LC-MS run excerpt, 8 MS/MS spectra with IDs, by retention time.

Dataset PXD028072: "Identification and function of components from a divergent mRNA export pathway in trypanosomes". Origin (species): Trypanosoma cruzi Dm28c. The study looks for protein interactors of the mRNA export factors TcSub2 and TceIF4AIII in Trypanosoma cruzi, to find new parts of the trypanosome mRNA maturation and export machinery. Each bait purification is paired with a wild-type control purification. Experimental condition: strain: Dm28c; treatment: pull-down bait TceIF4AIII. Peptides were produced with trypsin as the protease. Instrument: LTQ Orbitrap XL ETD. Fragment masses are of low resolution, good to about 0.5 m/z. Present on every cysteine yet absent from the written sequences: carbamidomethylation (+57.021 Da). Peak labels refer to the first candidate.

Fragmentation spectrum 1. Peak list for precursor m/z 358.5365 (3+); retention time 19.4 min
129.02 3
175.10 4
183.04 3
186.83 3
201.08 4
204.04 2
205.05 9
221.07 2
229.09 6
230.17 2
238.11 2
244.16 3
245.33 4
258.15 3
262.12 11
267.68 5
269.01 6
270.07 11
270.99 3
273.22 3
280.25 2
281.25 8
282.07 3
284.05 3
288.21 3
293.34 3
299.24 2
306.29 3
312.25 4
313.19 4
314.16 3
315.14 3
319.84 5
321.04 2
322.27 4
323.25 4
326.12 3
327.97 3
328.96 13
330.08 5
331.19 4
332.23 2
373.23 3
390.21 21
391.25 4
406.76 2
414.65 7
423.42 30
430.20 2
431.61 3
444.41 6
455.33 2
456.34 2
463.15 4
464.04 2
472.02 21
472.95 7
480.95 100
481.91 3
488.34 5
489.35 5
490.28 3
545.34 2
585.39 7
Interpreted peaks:
ion	m/z
y1	175.10
a2	201.08
b2	229.09
y2	262.12
y3	390.21
y3 isotope	391.25
y7 2+	423.42
y8 2+	480.95
b5	585.39
First choice: LDKVEVQSR
Estimated confidence: very high

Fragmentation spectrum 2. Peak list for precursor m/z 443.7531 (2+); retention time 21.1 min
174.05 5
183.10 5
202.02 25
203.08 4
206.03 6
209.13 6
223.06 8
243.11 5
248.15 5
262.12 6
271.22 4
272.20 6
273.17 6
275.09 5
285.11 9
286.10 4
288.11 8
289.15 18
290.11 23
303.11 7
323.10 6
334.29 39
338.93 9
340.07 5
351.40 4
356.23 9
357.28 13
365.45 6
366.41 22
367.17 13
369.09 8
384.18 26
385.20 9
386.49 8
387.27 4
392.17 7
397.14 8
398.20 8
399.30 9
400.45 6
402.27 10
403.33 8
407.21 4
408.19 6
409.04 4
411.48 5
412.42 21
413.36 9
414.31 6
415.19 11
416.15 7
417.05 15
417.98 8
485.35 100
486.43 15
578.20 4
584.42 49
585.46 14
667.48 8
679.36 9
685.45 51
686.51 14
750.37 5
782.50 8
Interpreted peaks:
ion	m/z
a2	174.05
b2	202.02
b3-H2O	285.11
b3	303.11
y6-H2O 2+	334.29
b4-H2O	384.18
b4	402.27
y4	485.35
y4 isotope	486.43
y5	584.42
y5 isotope	585.46
y6-H2O	667.48
y6	685.45
y6 isotope	686.51
First choice: NSTVPIQK
Estimated confidence: very high

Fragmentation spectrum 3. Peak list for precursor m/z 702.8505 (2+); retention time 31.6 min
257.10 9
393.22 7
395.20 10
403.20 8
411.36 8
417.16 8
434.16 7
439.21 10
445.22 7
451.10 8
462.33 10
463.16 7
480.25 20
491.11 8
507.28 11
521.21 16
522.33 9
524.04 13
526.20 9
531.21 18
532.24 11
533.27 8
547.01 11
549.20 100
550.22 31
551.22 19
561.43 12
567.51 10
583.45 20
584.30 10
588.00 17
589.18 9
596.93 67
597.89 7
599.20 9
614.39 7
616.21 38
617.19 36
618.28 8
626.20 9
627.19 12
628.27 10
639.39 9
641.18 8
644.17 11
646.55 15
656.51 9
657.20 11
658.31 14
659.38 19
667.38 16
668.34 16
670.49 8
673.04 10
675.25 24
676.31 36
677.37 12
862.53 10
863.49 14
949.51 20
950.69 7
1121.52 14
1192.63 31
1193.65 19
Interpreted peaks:
ion	m/z
y2-NH3	257.10
y3	403.20
y5 or y11 2+	561.43
y12 2+	596.93
y13 2+	646.55
y6-H2O	658.31
y6-NH3	659.38
y6	676.31
y6 isotope	677.37
y8	862.53
y9	949.51
y9 isotope	950.69
y11	1121.52
y12	1192.63
y12 isotope	1193.65
First choice: IVAGDSSVDSAEVR
Estimated confidence: very high

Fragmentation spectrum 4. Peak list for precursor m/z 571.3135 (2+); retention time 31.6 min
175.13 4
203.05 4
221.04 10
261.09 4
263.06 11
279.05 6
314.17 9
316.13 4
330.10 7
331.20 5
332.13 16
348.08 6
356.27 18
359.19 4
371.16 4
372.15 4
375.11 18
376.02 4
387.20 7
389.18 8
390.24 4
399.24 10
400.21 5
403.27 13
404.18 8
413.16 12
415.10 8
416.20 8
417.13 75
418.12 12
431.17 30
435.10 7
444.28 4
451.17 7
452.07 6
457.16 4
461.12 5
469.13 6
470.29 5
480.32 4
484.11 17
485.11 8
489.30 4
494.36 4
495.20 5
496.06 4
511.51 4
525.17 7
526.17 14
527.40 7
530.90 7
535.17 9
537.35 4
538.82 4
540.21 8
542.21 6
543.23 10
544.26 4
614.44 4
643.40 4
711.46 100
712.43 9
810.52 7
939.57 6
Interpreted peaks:
ion	m/z
b2	203.05
b3-H2O	314.17
b3	332.13
y6 2+	356.27
y3-NH3	387.20
a4	403.27
y3	404.18
b4-H2O	413.16
b4	431.17
y5	614.44
y6	711.46
y6 isotope	712.43
y7	810.52
First choice: TTEVPPITQR
Estimated confidence: very high

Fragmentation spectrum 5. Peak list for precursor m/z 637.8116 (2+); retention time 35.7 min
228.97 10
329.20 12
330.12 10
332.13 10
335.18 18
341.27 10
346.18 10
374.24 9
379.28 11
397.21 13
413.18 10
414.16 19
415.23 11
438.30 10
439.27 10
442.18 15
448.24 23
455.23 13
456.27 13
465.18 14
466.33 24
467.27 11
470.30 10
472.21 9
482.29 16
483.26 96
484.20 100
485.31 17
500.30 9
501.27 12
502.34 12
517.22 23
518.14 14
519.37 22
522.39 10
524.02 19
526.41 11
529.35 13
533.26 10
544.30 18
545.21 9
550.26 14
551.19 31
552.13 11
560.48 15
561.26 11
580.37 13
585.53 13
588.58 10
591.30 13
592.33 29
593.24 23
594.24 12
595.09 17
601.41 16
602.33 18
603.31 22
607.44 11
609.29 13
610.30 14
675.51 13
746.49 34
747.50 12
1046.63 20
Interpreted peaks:
ion	m/z
y2	335.18
y7 2+	438.30
y3	448.24
a5 or y4-H2O	501.27
y4	519.37
y9 2+	524.02
b5	529.35
y10 2+	588.58
y6	746.49
y6 isotope	747.50
y9	1046.63
First choice: VENGELNALCR
Estimated confidence: high

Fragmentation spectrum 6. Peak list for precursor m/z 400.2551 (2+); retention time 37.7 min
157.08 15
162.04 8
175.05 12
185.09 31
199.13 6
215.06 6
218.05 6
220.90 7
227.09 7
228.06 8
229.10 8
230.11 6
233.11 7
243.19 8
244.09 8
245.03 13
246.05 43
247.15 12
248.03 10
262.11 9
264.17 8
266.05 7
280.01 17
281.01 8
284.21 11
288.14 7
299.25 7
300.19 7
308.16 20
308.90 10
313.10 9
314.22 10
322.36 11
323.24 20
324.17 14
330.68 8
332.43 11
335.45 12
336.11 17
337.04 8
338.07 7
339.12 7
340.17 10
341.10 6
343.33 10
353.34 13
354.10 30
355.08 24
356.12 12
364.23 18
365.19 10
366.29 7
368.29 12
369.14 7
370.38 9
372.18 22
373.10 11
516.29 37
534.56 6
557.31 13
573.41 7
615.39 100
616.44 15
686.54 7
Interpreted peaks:
ion	m/z
a2 or y1-H2O	157.08
y1	175.05
b2	185.09
b3-H2O	266.05
b3	284.21
y2	288.14
y5 2+	308.16
y4	516.29
y5	615.39
y5 isotope	616.44
y6	686.54
First choice: LAVEVIR
Estimated confidence: high

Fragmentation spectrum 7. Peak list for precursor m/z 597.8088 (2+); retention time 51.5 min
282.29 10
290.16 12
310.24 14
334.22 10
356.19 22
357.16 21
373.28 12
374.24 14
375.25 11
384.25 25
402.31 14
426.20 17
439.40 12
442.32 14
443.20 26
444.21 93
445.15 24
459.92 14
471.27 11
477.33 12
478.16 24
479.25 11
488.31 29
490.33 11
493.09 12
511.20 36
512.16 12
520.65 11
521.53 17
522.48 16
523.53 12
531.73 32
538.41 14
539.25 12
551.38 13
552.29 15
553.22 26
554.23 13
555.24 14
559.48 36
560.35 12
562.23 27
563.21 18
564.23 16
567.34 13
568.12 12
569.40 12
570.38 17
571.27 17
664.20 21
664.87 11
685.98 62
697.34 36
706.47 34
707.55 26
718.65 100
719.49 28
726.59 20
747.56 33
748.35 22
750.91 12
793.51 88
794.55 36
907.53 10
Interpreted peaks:
ion	m/z
y3	373.28
a5	374.24
b5-H2O	384.25
b5	402.31
b6-H2O	471.27
y4	488.31
y5	559.48
y5 isotope	560.35
y11 2+	569.40
y6	706.47
y7	793.51
y7 isotope	794.55
First choice: GGSSLSFADVVR
Estimated confidence: very high

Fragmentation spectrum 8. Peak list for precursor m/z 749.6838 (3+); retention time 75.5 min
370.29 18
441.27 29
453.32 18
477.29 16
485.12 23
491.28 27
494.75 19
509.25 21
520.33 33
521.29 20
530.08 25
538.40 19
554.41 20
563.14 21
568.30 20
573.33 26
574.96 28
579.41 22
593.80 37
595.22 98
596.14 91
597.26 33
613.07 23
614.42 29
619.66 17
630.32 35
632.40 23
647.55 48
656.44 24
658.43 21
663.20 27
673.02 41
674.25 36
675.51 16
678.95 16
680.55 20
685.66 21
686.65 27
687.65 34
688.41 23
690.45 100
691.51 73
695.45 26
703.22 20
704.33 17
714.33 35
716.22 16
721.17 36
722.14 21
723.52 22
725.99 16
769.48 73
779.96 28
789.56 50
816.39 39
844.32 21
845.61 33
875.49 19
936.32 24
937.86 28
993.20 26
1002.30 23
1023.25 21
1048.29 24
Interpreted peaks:
ion	m/z
b4-H2O	441.27
y4	520.33
b10 2+	574.96
y10 2+	614.42
b11-H2O 2+	647.55
b11 2+	656.44
y6	690.45
b12-H2O 2+	721.17
y7	789.56
y14 2+	845.61
y17 2+	1002.30
First choice: DEITVDSIM[Oxidation]QYFVAVDEEK
Estimated confidence: very high